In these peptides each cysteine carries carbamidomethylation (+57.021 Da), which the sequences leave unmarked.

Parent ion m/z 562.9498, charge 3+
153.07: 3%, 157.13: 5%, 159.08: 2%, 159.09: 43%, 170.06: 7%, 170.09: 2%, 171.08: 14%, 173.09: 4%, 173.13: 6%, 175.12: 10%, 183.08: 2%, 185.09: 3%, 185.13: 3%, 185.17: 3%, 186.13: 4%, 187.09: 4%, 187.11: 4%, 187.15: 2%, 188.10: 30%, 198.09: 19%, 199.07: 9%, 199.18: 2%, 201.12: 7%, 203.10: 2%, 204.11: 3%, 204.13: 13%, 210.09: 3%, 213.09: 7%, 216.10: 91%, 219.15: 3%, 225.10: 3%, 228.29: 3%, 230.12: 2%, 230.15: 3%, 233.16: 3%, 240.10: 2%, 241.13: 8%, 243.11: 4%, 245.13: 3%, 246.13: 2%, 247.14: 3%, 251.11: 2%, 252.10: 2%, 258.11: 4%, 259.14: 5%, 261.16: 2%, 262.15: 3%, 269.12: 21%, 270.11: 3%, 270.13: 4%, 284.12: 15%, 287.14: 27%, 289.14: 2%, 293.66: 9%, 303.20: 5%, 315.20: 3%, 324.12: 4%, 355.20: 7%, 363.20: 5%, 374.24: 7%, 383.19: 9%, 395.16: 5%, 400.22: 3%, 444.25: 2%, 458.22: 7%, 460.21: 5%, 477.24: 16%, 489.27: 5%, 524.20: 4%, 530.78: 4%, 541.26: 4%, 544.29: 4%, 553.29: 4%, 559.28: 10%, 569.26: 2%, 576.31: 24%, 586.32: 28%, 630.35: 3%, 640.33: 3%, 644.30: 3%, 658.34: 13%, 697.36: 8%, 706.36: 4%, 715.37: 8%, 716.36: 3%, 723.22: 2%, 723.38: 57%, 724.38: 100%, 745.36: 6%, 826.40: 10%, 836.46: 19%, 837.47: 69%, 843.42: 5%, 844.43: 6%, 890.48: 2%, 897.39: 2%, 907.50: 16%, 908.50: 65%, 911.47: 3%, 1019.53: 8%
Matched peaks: imm W 159.09 | y6 586.32 | y2 204.13 | b6 658.34 | b7-H2O 826.40 | b5 559.28 | y6^2 293.66 | y7 715.37 | y7-H2O 697.36 | b2 201.12 | y4 374.24 | a2 173.13 | b7 844.43 | y3 303.20 | y5 489.27 | y8 843.42 | y2-H2O 186.13 | b5-H2O 541.26 | y2-NH3 187.11 | b6-H2O 640.33 | a6 630.35 | b4 444.25
Putative peptide: VTKDDVWQEPDAVGK [confident]
Modified residues: none
Formula: C74H115N19O26
Intensity explained: 20%
Bond coverage: 11 of 14
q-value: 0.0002
Protein match: Alcohol dehydrogenase (101745452, A0A8R2AM10)
Protein positions: 228-242
Organism: Bombyx mori
Observed mass: 1685.828 Da
Order not shown by the fragments: V1-T2, K3-D4, G14-K15

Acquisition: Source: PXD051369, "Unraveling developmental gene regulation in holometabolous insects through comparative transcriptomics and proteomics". The sample originates from Bombyx mori. Recorded for this sample: material: whole animal; time: egg, freshly laid (white); stage: egg. Cleaved with trypsin. The peptide ions were fragmented by HCD; the mass spectrometer was Orbitrap Exploris 480.